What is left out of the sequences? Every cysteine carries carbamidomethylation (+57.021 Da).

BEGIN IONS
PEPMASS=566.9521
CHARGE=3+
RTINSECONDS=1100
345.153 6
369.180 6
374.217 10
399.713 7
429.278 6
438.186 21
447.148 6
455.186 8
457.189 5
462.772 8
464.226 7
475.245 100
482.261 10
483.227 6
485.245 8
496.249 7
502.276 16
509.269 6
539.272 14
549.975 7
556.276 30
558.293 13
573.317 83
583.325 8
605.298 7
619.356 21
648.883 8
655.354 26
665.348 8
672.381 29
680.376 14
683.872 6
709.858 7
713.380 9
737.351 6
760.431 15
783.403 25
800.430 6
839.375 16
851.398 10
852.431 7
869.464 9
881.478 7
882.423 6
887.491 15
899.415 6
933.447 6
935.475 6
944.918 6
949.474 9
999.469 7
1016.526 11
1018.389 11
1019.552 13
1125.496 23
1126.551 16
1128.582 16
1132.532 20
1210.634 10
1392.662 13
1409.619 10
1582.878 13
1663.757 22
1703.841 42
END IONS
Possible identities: {"DALSSVQES[Dehydrated]QVAQQAR": 0.25}
Identified fragments: y5 (573.317); y6 (672.381); y6-NH3 (655.354); b11 (1126.551); y4 (502.276); y3 (374.217); y8 (869.464); y4-NH3 (485.245); y8-NH3 (852.431); b9 (899.415); b4-H2O (369.180)

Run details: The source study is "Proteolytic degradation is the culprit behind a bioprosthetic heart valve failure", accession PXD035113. The sample was prepared from Homo sapiens. The peptides come from proteins digested with trypsin. The instrument in this experiment was maXis.